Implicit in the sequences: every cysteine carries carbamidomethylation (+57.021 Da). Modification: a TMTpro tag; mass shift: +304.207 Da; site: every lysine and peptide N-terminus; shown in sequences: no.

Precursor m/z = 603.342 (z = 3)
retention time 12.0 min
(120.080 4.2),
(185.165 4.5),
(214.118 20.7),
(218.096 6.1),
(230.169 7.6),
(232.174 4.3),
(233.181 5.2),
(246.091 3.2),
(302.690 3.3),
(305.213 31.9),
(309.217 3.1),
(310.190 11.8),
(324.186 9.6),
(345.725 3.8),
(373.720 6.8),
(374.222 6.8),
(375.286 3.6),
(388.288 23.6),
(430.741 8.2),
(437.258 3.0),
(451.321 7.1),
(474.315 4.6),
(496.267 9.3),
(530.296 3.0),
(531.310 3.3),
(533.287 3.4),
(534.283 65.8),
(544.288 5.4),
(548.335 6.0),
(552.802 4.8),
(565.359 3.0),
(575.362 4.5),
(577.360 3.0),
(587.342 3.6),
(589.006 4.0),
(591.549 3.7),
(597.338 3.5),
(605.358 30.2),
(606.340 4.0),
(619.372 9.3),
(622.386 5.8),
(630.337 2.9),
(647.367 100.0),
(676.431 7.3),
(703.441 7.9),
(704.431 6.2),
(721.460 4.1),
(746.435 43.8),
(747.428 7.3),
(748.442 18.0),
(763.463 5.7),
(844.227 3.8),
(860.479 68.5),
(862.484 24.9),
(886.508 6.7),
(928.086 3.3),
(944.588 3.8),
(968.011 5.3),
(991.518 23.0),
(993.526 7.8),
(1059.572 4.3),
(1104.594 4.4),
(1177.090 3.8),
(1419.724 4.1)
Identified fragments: none made
Assignment: not identified
Precursor neutral mass: 1807.004 Da

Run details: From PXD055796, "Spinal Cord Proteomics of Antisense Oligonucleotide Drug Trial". This sample is of Homo sapiens origin. Conditions of this sample: run type: fraction series; material: spinal cord tissue; extract: high-pH reversed-phase peptide fraction; fraction: 28. Cleaved with trypsin. Mass spectrometer: Orbitrap Astral. Fragmentation method: HCD.